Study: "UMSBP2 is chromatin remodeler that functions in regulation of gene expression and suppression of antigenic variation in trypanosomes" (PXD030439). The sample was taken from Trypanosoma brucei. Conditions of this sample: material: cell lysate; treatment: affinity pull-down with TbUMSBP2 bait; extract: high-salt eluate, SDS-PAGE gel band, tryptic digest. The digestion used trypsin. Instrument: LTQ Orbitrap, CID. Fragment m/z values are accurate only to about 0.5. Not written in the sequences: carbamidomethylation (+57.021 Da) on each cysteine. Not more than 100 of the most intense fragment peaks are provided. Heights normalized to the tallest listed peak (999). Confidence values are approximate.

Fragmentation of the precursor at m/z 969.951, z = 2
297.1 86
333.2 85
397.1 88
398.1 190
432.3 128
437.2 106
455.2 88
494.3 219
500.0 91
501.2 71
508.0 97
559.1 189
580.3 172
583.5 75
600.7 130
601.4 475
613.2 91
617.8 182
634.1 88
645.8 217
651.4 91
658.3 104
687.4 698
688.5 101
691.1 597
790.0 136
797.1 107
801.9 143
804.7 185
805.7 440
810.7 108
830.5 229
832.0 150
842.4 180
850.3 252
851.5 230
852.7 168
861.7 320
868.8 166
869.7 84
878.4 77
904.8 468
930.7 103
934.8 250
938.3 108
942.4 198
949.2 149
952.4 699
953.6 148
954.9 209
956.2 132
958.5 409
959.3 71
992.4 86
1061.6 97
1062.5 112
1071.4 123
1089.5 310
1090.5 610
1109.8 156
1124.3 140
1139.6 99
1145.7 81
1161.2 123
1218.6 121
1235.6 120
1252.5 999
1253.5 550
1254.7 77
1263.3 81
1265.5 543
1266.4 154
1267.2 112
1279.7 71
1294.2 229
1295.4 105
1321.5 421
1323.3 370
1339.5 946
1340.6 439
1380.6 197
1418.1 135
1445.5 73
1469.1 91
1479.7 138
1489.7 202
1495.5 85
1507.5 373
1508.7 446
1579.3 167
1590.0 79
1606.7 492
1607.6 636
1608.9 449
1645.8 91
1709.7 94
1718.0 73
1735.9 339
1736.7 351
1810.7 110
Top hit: ISENDDRCVYSPAVEGK (confidence 99%)
Modifications: only the fixed ones
Calculated monoisotopic mass: 1937.8789 Da
Bonds covered: 10 of 16
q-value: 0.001
Observed mass: 1937.887 Da
Peak labels: 333.2 [y3], 432.3 [y4], 559.1 [b5], 687.4 [y7], 688.5 [y7 isotope], 691.1 [y12++], 805.7 [y14++], 830.5 [b7], 850.3 [y8], 1071.4 [b9-H2O], 1089.5 [b9], 1252.5 [b10], 1253.5 [b10 isotope], 1265.5 [y11], 1266.4 [y11 isotope], 1321.5 [b11-H2O], 1339.5 [b11], 1340.6 [b11 isotope], 1380.6 [y12], 1507.5 [b13], 1606.7 [b14], 1735.9 [b15], 1736.7 [b15 isotope]